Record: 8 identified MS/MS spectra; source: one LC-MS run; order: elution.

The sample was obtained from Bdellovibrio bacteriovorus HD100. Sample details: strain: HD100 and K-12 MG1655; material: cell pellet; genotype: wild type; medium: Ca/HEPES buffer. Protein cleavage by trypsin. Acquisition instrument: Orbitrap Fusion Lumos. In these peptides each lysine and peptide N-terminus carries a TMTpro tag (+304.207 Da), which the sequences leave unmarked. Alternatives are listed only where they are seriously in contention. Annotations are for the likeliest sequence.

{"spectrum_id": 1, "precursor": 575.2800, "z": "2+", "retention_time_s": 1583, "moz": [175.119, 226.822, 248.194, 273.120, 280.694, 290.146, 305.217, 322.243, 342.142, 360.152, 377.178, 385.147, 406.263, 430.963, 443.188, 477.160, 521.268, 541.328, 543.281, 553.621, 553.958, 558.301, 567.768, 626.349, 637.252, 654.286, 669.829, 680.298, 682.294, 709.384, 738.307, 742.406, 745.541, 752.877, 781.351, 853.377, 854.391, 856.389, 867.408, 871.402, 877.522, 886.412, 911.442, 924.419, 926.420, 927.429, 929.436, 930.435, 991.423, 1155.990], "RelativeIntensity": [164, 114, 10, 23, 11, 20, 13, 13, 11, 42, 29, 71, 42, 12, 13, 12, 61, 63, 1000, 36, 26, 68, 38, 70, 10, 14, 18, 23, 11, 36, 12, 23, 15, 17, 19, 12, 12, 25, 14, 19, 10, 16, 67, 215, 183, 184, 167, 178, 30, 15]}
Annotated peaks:
m/z 175.119: y1 +R
m/z 290.146: y2 +D
m/z 377.178: y3 +S
m/z 406.263: b1 +T
m/z 626.349: b3 +YG
m/z 273.120: y2-NH3
m/z 360.152: y3-NH3
m/z 680.298: y6-CH4SO
m/z 709.384: b4-CH4SO
m/z 911.442: b6-CH4SO
m/z 541.328: a2
m/z 543.281: precursor-CH4SO++
m/z 305.217: whole tag
Proposed peptides:
#1 TYGM[+15.9949]SDR [strong, 90%]
PTMs: oxidation on M4 | Error: -0.2 ppm | Precursor neutral mass: 1148.545 Da

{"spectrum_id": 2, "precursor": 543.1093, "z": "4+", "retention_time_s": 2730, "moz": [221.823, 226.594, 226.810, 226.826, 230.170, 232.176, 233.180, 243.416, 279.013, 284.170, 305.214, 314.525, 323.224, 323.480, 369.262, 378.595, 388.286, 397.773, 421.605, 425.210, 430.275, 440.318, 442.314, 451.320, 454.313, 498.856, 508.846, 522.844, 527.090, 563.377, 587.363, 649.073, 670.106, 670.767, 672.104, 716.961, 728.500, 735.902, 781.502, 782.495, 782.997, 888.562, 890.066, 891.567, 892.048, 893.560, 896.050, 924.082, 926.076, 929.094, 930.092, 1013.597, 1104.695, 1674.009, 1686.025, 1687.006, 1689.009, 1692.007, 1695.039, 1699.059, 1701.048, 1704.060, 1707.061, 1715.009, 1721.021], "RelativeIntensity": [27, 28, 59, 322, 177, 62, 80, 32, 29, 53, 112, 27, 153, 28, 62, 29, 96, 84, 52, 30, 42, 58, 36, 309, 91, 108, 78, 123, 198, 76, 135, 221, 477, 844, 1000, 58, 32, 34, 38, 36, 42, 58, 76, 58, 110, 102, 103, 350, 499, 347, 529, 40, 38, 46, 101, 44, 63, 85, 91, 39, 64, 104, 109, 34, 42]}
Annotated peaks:
m/z 451.320: y1 +K
m/z 442.314: y2++ +K
m/z 498.856: y3++ +I
m/z 563.377: y4++ +E
m/z 421.605: y5+++ +H
m/z 716.961: y7++ +GL
m/z 369.262: b1++ +K
m/z 397.773: b2++ +G
m/z 454.313: b3++ +L
m/z 522.844: b4++ +H
m/z 587.363: b5++ +E
m/z 305.214: whole tag
Proposed peptides:
#1 KGLHEIKK [strong, 90%]
PTMs: only the fixed ones | Error: -3.2 ppm | Precursor neutral mass: 2168.408 Da

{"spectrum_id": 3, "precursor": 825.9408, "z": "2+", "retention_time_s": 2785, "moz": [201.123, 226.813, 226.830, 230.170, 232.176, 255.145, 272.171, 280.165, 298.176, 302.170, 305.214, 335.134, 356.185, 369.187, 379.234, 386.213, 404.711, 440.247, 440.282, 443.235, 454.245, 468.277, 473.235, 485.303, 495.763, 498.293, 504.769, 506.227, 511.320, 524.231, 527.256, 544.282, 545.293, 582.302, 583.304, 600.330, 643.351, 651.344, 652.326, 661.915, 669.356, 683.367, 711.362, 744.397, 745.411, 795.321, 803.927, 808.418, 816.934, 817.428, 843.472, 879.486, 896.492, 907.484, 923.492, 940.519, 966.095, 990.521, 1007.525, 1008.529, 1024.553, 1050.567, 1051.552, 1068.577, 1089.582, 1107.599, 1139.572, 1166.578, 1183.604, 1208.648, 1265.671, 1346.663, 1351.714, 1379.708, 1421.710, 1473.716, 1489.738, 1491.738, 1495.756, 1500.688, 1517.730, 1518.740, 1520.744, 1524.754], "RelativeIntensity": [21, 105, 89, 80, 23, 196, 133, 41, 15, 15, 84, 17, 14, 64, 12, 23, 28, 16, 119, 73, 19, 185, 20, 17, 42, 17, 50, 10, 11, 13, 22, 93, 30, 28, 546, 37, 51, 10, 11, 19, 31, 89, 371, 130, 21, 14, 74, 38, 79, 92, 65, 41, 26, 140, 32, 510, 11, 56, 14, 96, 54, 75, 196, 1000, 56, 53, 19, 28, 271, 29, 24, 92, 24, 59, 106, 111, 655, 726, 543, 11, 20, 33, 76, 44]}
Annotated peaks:
m/z 272.171: y2 +PR
m/z 386.213: y3 +N
m/z 443.235: y4 +G
m/z 544.282: y5 +T
m/z 643.351: y6 +V
m/z 744.397: y7 +T
m/z 843.472: y8 +V
m/z 940.519: y9 +P
m/z 1068.577: y10 +Q
m/z 1183.604: y11 +D
m/z 468.277: b1 +Y
m/z 583.304: b2 +D
m/z 711.362: b3 +Q
m/z 808.418: b4 +P
m/z 907.484: b5 +V
m/z 1008.529: b6 +T
m/z 1107.599: b7 +V
m/z 1208.648: b8 +T
m/z 1265.671: b9 +G
m/z 1379.708: b10 +N
m/z 255.145: y2-NH3
m/z 369.187: y3-NH3
m/z 527.256: y5-NH3
m/z 923.492: y9-NH3
m/z 1050.567: y10-H2O
m/z 1051.552: y10-NH3
m/z 1166.578: y11-NH3
m/z 990.521: b6-H2O
m/z 1089.582: b7-H2O
m/z 440.282: a1
m/z 683.367: a3
m/z 879.486: a5
m/z 1351.714: a10
m/z 816.934: precursor-H2O++
m/z 817.428: precursor-NH3++
m/z 201.123: int. VT
m/z 280.165: int. PVT-H2O
m/z 298.176: int. PVT
m/z 302.170: int. TVT
m/z 498.293: int. PVTVT
m/z 305.214: whole tag
Proposed peptides:
#1 YDQPVTVTGNPR [very strong, 99%]
PTMs: only the fixed ones | Error: -1.7 ppm | Precursor neutral mass: 1649.867 Da

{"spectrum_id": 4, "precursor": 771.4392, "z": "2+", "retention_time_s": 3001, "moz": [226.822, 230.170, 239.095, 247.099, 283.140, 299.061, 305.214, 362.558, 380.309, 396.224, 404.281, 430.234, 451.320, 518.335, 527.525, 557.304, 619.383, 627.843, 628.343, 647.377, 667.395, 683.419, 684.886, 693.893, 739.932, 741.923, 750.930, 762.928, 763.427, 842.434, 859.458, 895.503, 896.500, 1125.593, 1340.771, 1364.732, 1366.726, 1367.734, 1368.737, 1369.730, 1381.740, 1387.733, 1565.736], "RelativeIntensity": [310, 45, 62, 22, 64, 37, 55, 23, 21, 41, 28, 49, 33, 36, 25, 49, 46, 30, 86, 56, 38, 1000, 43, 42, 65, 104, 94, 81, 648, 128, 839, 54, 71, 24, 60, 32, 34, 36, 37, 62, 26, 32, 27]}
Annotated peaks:
m/z 683.419: y6
m/z 895.503: y8 +PD
m/z 518.335: b2 +GR
m/z 647.377: b3 +E
m/z 859.458: b5 +PD
m/z 430.234: b5++
m/z 627.843: b9++
m/z 1367.734: b10 +L
m/z 842.434: b5-NH3
m/z 619.383: a3
m/z 762.928: precursor-NH3++
m/z 283.140: int. PNA
m/z 396.224: int. PNAL
m/z 305.214: whole tag
m/z 1368.737: b10 iso1
Proposed peptides:
#1 GREPDPNALLR [strong, 95%]
PTMs: only the fixed ones | Error: -0.5 ppm | Precursor neutral mass: 1540.864 Da

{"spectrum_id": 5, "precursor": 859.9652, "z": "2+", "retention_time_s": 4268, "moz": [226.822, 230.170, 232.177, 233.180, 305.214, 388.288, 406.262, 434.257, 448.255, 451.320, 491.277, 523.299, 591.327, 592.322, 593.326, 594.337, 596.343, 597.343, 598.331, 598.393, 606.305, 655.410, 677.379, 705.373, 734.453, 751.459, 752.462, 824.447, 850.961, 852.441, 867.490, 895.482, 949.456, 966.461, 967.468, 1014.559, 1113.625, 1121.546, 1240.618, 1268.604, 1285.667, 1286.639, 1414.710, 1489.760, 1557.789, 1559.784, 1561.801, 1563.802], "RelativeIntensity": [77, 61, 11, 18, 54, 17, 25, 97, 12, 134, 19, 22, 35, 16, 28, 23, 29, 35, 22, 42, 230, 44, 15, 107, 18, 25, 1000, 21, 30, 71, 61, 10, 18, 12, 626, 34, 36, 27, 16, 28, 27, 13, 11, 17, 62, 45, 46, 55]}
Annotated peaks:
m/z 451.320: y1 +K
m/z 598.393: y2 +F
m/z 655.410: y3 +G
m/z 752.462: y4 +P
m/z 867.490: y5 +D
m/z 1014.559: y6 +F
m/z 1113.625: y7 +V
m/z 1285.667: y9 +GD
m/z 434.257: b1 +E
m/z 491.277: b2 +G
m/z 606.305: b3 +D
m/z 705.373: b4 +V
m/z 852.441: b5 +F
m/z 967.468: b6 +D
m/z 1121.546: b8 +PG
m/z 1268.604: b9 +F
m/z 734.453: y4-H2O
m/z 949.456: b6-H2O
m/z 406.262: a1
m/z 677.379: a4
m/z 824.447: a5
m/z 1240.618: a9
m/z 850.961: precursor-H2O++
m/z 305.214: whole tag
Proposed peptides:
#1 EGDVFDPGFK [very strong, 99%]
PTMs: only the fixed ones | Error: -0.8 ppm | Precursor neutral mass: 1717.916 Da

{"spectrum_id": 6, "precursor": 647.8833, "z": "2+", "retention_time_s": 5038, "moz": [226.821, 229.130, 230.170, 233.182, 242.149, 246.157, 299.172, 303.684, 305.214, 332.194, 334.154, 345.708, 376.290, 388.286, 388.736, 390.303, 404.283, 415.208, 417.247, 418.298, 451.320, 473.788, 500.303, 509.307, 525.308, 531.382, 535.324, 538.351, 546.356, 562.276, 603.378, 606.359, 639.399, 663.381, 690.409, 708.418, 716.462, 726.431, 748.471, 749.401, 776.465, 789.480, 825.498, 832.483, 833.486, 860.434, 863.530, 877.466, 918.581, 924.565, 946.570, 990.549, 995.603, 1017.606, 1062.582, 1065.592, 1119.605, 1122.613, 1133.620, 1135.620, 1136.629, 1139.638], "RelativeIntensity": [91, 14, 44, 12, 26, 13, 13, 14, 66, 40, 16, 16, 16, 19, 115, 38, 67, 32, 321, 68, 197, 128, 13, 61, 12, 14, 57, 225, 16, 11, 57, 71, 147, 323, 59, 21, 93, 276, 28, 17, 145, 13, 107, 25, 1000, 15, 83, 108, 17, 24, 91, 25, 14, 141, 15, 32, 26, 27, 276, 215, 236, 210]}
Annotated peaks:
m/z 246.157: y2 +AR
m/z 749.401: y6
m/z 877.466: y8 +GA
m/z 418.298: b1 +I
m/z 546.356: b3 +GA
m/z 603.378: b4 +G
m/z 716.462: b5 +L
m/z 863.530: b6 +F
m/z 229.130: y2-NH3
m/z 415.208: y3-NH3
m/z 562.276: y4-NH3
m/z 860.434: y8-NH3
m/z 390.303: a1
m/z 305.214: whole tag
Proposed peptides:
#1 IGAGLFWAR [strong, 90%]
PTMs: only the fixed ones | Error: +0.2 ppm | Precursor neutral mass: 1293.752 Da
Probable co-eluting peptide: VMAGLGIAVVSTSK [z=3] - y1 451.320, b2 535.324, y2 538.351, b3 606.359, y3 639.399, b4 663.381, y4 726.431, b5 776.465, y5 825.498, b6 833.486, y6 924.565, b7 946.570, y7 995.603, b8 1017.606

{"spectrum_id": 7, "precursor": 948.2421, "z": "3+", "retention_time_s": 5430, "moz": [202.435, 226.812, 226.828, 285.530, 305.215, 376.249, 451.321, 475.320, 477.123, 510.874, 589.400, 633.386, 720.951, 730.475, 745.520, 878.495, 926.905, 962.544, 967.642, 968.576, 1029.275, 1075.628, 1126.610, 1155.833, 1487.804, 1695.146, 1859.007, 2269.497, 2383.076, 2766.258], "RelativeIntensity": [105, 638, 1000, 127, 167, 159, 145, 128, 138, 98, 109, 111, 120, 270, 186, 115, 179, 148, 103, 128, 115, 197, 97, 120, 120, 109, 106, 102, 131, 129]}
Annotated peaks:
m/z 451.321: y1 +K
m/z 720.951: y7++
m/z 376.249: b1 +A
m/z 475.320: b2 +V
m/z 633.386: b4 +AS
m/z 962.544: b7 +LTD
m/z 1075.628: b8 +L
m/z 968.576: b13++
m/z 730.475: y4-CH4SO
m/z 926.905: precursor-CH4SO+++
m/z 305.215: whole tag
Proposed peptides:
#1 AVASLTDLLVDTKLPM[+15.9949]VK [strong, 90%]
PTMs: oxidation on M16 | Error: -0.9 ppm | Precursor neutral mass: 2841.704 Da

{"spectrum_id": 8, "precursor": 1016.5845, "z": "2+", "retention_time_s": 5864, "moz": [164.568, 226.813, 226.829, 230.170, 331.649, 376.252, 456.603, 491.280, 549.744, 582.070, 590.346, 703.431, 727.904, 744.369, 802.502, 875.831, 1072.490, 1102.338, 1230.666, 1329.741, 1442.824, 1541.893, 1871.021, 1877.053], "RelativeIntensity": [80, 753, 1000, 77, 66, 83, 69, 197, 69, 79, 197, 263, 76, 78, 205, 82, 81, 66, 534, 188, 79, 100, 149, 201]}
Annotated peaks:
m/z 1230.666: y11
m/z 1329.741: y12 +V
m/z 1442.824: y13 +I
m/z 1541.893: y14 +V
m/z 376.252: b1 +A
m/z 491.280: b2 +D
m/z 590.346: b3 +V
m/z 703.431: b4 +I
m/z 802.502: b5 +V
Proposed peptides:
#1 ADVIVPAAMLVQTIMR [strong, 90%]
PTMs: only the fixed ones | Error: -0.0 ppm | Precursor neutral mass: 2031.154 Da